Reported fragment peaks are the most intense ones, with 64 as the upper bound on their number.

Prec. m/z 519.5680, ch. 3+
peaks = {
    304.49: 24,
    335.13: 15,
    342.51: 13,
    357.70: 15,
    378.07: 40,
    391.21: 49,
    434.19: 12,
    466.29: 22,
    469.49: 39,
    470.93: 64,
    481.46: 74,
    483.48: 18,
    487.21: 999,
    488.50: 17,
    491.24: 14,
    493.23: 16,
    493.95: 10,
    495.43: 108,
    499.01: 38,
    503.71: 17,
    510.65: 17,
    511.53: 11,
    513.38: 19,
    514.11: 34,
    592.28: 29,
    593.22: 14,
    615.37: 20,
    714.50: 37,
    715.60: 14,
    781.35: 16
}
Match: [TMT6plex]-GHGGS[Phospho]FIQEC[Carbamidomethyl]R
Confidence: very high, 99%
Monoisotopic mass: 1555.6806 Da; Error: +1.0 ppm; Share of listed intensity explained: 65%; Source protein: Prickle-like protein 2 (Prickle2, Q80Y24); Protein's organism: Mus musculus
Labelled peaks:
  304.49 b5-H3PO4^2
  378.07 b6-H3PO4^2
  481.46 b3
  487.21 p-H3PO4^3
  592.28 y4
  593.22 y4 isotope

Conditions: Material from Mus musculus was analysed. Sample conditions: material: striatum; treatment: L-DOPA; extract: phosphopeptide enrichment (Fe-NTA). Enzyme: trypsin. The instrument in this experiment was Orbitrap Fusion; ions were fragmented by CID. Fragment masses are of low resolution, good to about 0.5 m/z.